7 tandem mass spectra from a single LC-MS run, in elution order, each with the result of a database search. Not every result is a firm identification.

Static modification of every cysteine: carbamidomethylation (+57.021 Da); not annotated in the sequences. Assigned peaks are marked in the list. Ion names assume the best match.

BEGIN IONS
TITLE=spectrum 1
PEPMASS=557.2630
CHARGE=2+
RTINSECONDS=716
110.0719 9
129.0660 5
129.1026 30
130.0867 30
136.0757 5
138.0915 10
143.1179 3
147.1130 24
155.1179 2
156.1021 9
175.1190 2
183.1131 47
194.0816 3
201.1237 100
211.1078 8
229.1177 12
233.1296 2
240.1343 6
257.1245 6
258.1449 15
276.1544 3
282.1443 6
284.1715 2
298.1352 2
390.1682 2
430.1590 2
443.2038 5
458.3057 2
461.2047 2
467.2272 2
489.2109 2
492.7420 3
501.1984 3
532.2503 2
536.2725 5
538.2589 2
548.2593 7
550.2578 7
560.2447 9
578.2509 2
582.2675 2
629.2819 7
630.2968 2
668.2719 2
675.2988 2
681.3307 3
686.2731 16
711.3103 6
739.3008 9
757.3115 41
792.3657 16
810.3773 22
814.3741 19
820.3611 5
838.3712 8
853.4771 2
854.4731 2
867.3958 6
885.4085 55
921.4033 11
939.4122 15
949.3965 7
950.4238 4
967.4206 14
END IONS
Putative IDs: unknown

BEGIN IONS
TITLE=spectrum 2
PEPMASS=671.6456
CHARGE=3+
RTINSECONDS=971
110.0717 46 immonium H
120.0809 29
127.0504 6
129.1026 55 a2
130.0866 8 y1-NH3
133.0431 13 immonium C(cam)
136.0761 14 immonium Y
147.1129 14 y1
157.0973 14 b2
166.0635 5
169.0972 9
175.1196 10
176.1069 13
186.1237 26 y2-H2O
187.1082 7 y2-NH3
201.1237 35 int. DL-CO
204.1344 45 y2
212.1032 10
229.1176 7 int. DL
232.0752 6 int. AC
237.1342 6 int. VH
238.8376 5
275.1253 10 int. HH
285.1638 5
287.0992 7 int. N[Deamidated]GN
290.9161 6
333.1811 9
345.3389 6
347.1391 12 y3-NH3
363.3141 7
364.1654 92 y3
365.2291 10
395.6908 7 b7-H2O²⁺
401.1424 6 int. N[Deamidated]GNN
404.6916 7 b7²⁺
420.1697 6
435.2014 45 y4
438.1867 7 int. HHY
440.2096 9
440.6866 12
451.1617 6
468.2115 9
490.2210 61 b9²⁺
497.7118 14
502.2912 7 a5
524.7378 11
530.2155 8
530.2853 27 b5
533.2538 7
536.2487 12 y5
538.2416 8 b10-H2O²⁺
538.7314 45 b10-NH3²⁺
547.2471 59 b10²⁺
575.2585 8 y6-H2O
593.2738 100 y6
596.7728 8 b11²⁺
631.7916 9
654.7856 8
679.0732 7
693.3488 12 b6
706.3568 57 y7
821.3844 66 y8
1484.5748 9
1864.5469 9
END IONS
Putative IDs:
1. VGVHHYN[Deamidated]GNNVDLGTACGK, 0.98

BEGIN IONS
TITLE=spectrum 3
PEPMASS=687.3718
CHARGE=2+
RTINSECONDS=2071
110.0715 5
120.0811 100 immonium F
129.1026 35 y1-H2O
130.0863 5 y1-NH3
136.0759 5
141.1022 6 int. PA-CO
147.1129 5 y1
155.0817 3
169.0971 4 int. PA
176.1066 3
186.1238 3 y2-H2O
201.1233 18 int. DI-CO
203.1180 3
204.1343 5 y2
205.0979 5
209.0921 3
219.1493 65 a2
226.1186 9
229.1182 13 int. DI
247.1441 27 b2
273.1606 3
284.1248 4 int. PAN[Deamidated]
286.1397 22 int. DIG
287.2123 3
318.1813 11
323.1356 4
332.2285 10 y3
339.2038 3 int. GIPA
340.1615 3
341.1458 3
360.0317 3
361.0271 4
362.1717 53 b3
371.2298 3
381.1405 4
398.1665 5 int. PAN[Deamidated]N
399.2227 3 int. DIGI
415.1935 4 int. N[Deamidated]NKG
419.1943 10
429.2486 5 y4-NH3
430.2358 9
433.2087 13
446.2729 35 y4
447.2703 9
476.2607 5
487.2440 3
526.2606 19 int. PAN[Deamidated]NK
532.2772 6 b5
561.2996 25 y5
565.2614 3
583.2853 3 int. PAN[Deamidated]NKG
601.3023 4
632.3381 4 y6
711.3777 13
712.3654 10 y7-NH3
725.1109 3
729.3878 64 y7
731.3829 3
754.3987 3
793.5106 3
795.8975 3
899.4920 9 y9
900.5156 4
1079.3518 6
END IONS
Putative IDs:
1. FVDIGIPAN[Deamidated]NKGK, 0.95

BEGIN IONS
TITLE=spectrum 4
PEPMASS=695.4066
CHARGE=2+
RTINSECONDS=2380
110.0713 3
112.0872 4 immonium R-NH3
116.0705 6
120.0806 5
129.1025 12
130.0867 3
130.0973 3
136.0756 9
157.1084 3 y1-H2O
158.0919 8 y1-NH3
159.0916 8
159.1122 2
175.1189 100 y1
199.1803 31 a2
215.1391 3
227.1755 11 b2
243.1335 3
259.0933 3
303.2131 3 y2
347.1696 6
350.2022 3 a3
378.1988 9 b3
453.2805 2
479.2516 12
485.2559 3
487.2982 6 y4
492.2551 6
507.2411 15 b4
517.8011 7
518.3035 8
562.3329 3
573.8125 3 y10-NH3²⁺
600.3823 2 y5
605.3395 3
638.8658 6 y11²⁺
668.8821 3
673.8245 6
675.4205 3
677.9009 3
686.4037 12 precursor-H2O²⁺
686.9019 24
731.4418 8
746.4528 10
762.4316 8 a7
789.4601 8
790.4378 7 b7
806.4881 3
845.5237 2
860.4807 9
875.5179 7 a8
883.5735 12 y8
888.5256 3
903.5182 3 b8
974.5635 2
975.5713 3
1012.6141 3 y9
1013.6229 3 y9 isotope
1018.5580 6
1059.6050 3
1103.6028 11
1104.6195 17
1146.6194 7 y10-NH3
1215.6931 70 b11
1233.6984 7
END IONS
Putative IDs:
1. ILEEVAIIPSKR and a sodium ion in place of a proton (+21.982 Da), position not fixed by the fragments, 0.90

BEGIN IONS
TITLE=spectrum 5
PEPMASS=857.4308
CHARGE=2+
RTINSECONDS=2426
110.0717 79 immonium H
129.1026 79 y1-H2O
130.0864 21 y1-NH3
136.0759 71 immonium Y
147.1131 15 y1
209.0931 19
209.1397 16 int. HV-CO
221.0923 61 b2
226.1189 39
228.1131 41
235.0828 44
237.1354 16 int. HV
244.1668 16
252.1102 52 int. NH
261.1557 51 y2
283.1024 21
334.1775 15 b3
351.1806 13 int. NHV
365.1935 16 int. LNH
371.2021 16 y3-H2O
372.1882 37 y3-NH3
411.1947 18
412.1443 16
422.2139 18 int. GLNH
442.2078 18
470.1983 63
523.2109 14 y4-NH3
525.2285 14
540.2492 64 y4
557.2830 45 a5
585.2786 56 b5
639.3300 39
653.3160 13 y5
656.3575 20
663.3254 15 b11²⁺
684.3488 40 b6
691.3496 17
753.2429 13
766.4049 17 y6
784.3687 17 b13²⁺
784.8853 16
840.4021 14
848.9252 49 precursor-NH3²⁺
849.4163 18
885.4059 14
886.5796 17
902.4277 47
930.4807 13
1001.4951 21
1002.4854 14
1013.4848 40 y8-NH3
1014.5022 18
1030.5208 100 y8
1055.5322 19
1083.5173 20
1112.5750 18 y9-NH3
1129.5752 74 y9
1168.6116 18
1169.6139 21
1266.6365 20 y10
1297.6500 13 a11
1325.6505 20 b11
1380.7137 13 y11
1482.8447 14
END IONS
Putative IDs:
1. YGLNHVTYLIEQNK plus a sodium ion in place of a proton (+21.982 Da), site not determined, 0.90

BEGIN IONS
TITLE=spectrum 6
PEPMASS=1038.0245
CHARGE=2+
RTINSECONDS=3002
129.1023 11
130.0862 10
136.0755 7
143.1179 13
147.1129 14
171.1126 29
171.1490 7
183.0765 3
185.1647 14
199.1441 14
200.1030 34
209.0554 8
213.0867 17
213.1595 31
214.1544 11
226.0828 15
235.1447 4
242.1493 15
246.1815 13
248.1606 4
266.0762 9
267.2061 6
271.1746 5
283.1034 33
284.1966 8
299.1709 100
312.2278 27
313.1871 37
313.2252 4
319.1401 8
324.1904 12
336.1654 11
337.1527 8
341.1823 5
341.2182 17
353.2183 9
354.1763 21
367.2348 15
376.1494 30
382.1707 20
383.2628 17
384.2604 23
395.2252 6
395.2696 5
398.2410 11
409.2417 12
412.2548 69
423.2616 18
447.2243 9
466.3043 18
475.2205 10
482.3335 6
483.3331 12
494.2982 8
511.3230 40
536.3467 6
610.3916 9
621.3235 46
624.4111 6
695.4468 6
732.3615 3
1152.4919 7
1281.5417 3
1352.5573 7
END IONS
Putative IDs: unknown

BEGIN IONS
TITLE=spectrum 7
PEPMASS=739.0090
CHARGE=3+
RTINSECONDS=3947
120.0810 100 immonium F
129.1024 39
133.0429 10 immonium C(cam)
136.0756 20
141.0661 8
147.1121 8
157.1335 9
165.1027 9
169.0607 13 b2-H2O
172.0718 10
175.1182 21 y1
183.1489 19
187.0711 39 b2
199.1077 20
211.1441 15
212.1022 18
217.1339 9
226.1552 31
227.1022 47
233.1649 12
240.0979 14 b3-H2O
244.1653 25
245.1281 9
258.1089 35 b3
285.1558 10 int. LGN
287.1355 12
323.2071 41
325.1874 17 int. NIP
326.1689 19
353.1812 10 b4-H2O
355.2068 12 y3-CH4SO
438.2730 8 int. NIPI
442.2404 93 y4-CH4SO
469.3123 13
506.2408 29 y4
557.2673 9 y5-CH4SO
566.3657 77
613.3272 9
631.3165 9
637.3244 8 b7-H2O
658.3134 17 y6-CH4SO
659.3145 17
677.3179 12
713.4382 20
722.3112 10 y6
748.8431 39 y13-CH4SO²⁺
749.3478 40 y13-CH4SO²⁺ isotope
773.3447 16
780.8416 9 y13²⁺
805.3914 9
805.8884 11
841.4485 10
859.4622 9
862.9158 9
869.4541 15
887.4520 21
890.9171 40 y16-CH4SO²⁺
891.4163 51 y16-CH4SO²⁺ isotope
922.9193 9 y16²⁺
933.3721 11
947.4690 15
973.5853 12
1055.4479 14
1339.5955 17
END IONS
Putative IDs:
1. EGALGNIPIIAFCDTDSPM[Oxidation]R, carrying a sodium ion in place of a proton (+21.982 Da) at an undetermined site, 0.40

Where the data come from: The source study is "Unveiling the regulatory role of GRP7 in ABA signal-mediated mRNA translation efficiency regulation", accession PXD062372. The sample comes from Arabidopsis thaliana. Anti-FLAG immunoprecipitation from three-day-old seedlings; elution in SDS buffer, Coomassie gel, in-gel DTT reduction, iodoacetamide alkylation, trypsin digestion, acetonitrile peptide extraction; nanoLC-MS/MS on Q Exactive. The sample: material: seedlings, 3 days old; strain: Col-0; genotype: pACTIN2::FLAG-eL18y transgenic; extract: anti-FLAG immunoprecipitate; method: in-gel digest, nanoLC-MS/MS Q Exactive. Proteolytic enzyme: trypsin. Method used for fragmentation: HCD.